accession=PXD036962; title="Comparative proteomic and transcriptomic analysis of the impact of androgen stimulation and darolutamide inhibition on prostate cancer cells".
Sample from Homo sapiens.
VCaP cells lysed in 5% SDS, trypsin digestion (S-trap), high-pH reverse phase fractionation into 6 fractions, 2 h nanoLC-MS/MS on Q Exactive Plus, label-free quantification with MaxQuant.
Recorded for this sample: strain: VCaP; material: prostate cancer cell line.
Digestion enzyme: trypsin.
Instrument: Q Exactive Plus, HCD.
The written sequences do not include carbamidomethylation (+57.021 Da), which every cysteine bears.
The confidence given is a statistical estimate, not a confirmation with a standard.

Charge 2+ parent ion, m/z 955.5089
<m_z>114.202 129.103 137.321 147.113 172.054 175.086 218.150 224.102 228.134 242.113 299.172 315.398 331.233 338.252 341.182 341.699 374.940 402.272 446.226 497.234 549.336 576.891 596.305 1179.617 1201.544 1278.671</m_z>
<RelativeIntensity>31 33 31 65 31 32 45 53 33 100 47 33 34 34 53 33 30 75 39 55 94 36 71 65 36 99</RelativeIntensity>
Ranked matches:
1. ASTVSSVVSTAEEIFAIAK: probable
Molecular formula: C84H140N20O30
Monoisotopic mass: 1909.0044 Da
Error: -0.6 ppm
Backbone bonds with an ion: 8 of 18
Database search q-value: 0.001
Protein match: DNA polymerase kappa (POLK, Q9UBT6)
Precursor neutral mass: 1909.003 Da
Residues whose order the peaks leave open: A1-S5, S6-V7, S9-I14
Matched peaks: [(242.11, "b3-H2O"), (1278.67, "y12"), (549.34, "y5"), (402.27, "y4"), (1179.62, "y11"), (147.11, "y1"), (341.18, "b4-H2O"), (218.15, "y2"), (446.23, "b5"), (331.23, "y3"), (129.10, "y1-H2O")]